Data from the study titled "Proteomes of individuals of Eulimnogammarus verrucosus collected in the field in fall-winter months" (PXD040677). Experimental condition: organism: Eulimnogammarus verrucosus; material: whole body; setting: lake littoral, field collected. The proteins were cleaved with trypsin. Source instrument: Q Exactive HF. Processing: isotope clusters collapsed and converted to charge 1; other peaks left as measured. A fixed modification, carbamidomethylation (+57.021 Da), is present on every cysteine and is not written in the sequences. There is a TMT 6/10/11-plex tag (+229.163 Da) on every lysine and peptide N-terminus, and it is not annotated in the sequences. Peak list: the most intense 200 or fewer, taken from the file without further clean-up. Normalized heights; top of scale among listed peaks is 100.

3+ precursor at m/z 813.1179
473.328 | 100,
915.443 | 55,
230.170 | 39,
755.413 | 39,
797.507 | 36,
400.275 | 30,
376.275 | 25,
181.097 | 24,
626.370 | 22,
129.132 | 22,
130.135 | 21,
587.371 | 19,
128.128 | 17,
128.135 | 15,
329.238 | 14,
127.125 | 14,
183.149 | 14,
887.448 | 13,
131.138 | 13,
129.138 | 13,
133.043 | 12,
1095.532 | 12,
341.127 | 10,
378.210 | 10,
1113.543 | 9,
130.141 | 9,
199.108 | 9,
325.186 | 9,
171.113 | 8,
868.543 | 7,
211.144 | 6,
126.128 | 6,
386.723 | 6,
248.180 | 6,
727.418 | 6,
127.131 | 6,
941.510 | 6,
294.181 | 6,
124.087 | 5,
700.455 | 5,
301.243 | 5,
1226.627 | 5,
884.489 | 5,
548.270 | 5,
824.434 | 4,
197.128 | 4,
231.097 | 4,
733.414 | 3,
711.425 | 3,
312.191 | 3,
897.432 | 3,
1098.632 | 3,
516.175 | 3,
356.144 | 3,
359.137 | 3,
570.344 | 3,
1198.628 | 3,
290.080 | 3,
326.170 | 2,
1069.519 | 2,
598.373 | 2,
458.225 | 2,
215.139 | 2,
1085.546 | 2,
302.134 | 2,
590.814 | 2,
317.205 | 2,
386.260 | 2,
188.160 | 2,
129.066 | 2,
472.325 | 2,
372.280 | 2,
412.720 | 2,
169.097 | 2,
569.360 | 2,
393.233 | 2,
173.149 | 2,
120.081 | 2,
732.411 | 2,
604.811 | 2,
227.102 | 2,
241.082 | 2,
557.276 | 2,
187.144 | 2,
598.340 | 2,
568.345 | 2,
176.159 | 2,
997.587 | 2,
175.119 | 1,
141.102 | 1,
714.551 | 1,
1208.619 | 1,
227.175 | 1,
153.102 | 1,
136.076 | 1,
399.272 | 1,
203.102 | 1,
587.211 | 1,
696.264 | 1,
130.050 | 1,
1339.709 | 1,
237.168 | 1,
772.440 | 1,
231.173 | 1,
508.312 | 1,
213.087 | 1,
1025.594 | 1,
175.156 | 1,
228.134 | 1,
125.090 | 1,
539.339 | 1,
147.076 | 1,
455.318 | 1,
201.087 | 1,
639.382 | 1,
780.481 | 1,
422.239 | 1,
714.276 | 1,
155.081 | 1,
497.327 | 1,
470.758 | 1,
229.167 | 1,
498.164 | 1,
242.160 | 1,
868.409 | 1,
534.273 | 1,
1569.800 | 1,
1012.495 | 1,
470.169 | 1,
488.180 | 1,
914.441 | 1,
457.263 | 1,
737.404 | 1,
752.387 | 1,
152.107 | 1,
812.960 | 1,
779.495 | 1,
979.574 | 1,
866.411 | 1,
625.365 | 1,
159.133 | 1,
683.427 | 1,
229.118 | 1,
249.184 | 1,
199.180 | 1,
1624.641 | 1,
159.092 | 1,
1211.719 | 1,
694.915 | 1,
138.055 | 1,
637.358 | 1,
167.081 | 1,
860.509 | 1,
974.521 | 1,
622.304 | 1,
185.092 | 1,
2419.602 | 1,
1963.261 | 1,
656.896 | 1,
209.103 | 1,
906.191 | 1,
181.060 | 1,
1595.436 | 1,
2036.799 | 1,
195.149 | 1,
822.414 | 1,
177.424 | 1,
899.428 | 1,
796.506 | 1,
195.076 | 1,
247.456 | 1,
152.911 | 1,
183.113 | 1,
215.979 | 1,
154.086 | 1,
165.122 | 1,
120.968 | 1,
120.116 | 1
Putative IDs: {"VAPEECPTLLTEAPLNPK": "near certain"}
Monoisotopic mass: 2436.3340 Da; Bonds covered: 17 of 17; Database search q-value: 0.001; Observed mass: 2436.332 Da
Fragment matches:
376.28  y1+
473.33  y2+
237.17  y2++
587.37  y3+
700.46  y4+
797.51  y5+
868.54  y6+
997.59  y7+
1098.63  y8+
1211.72  y9+
329.24  b1+
400.28  b2+
497.33  b3+
626.37  b4+
755.41  b5+
915.44  b6+
1012.50  b7+
1113.54  b8+
1226.63  b9+
1339.71  b10+
1569.80  b12+
455.32  y2-H2O+
569.36  y3-H2O+
570.34  y3-NH3+
683.43  y4-NH3+
780.48  y5-NH3+
979.57  y7-H2O+
737.40  b5-H2O+
897.43  b6-H2O+
1095.53  b8-H2O+
1208.62  b9-H2O+
301.24  a1+
372.28  a2+
598.37  a4+
727.42  a5+
887.45  a6+
1085.55  a8+
1198.63  a9+
141.10  internal AP-CO
169.10  internal AP
171.11  internal PT-CO
181.10  internal PT-H2O
183.15  internal PL-CO
187.14  internal TL-CO
197.13  internal TL-H2O
199.11  internal PT
199.18  internal LL-CO
201.09  internal EA
203.10  internal TE-CO
211.14  internal PL
213.09  internal TE-H2O
215.14  internal TL
227.10  internal PE
227.18  internal LL
228.13  internal LN
231.10  internal TE
290.08  internal EC
294.18  internal PTL-H2O
302.13  internal TEA
312.19  internal PTL
325.19  internal PLN
341.13  internal CPT-H2O
356.14  internal PEE
359.14  internal CPT
422.24  internal PLNP
457.26  internal LLTE
488.18  internal ECPT
516.18  internal PEEC
714.28  internal PEECPT
133.04  imm(C(cam))
230.17  whole tag
126.13  reporter ion
127.13  reporter ion
127.13  reporter ion
128.13  reporter ion
128.14  reporter ion
129.13  reporter ion
129.14  reporter ion
130.14  reporter ion
130.14  reporter ion
131.14  reporter ion
231.17  whole tag M+1